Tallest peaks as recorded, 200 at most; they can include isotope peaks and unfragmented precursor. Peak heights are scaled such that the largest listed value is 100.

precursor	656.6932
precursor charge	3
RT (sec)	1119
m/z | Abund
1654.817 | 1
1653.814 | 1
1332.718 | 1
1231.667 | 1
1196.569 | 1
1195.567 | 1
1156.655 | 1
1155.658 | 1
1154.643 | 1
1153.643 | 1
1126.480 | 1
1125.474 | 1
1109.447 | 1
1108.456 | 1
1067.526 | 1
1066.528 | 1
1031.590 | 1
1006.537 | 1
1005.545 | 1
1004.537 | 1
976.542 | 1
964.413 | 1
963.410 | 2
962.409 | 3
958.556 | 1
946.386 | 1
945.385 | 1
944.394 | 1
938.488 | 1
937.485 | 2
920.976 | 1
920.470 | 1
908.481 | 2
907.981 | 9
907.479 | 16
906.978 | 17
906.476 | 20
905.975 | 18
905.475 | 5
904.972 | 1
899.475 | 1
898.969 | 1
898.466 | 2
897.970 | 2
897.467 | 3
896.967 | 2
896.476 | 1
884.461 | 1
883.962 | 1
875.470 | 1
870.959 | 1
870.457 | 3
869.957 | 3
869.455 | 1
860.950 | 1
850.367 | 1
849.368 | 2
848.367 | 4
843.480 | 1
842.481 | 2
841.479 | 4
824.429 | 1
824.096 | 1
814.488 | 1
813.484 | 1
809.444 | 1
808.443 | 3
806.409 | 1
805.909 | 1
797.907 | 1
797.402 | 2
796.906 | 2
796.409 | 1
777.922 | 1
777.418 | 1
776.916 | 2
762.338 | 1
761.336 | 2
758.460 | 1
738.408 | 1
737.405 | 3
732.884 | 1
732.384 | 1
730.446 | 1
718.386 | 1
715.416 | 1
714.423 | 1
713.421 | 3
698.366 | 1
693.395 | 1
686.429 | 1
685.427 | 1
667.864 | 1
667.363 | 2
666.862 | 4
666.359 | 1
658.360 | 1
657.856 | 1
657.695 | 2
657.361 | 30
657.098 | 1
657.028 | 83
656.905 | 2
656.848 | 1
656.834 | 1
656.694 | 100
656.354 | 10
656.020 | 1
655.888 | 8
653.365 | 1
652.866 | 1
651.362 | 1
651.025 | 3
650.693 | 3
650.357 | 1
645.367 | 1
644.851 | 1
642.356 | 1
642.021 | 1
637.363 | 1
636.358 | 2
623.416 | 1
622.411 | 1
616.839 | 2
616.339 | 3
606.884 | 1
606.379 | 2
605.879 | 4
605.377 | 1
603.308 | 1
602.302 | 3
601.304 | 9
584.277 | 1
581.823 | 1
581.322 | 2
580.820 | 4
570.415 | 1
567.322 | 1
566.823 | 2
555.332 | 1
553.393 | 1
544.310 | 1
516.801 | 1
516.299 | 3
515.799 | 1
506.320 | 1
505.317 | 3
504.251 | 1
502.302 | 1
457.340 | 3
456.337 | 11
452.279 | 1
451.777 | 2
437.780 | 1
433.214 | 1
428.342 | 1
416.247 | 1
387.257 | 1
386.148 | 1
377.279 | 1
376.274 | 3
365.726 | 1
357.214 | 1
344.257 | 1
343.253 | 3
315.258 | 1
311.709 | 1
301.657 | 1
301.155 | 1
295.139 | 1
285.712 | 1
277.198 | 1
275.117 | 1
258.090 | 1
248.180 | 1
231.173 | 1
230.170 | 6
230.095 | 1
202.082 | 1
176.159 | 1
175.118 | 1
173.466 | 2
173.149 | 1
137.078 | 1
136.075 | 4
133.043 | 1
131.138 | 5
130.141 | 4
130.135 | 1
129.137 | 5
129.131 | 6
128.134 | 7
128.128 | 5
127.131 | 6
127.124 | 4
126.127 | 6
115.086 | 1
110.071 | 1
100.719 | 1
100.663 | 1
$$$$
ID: (+229.16)-WK(+229.16)EEEATMEK(+229.16)
Estimated confidence: high
PTMs: a TMT 6/10/11-plex tag on the N-terminus, a TMT 6/10/11-plex tag on K2 and a TMT 6/10/11-plex tag on K10; Elemental formula: C79[13C]12H145N16[15N]3O26S; Calculated monoisotopic mass: 1967.0642 Da; Mass error: -3.3 ppm; Matched intensity: 38%; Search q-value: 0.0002; Precursor neutral mass: 1967.058 Da; Order not shown by the fragments: none
Assignments:
* 126.127 = reporter ion
* 127.124 = reporter ion
* 127.131 = reporter ion
* 128.128 = reporter ion
* 128.134 = reporter ion
* 129.131 = reporter ion
* 129.137 = reporter ion
* 130.135 = reporter ion
* 130.141 = reporter ion
* 131.138 = reporter ion
* 230.170 = whole tag
* 231.173 = whole tag iso1
* 376.274 = y1
* 377.279 = y1 iso1
* 387.257 = b2++
* 416.247 = b1
* 451.777 = b3++
* 452.279 = b3++ iso1
* 505.317 = y2
* 506.320 = y2 iso1
* 516.299 = b4++
* 516.801 = b4++ iso1
* 580.820 = b5++
* 581.322 = b5++ iso1
* 581.823 = b5++ iso2
* 616.339 = b6++
* 616.839 = b6++ iso1
* 636.358 = y3
* 637.363 = y3 iso1
* 650.693 = prec-H2O+++
* 651.025 = prec-H2O+++ iso1
* 651.362 = prec-H2O+++ iso2
* 656.694 = prec+++
* 666.862 = b7++
* 667.363 = b7++ iso1
* 667.864 = b7++ iso2
* 732.384 = b8++
* 732.884 = b8++ iso1
* 737.405 = y4
* 738.408 = y4 iso1
* 776.916 = y9++
* 777.418 = y9++ iso1
* 777.922 = y9++ iso2
* 796.906 = b9++
* 797.402 = b9++ iso1
* 797.907 = b9++ iso2
* 808.443 = y5
* 809.444 = y5 iso1
* 937.485 = y6
* 938.488 = y6 iso1
* 1031.590 = b4
* 1066.528 = y7
* 1067.526 = y7 iso1
* 1195.567 = y8
* 1196.569 = y8 iso1
* 1231.667 = b6
* 1332.718 = b7

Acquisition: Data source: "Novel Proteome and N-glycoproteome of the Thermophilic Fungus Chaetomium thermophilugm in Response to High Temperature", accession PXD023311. The sample originates from Thermochaetoides thermophila. The sample: strain: CGMCC 3.17990; material: mycelium; medium: CCM medium; time: 3 days growth; temperature: 30, 50 and 55 °C mixed in one TMT set; fraction: 10. The protease here was trypsin. The measurements used Q Exactive Plus as the mass spectrometer and HCD for fragmentation.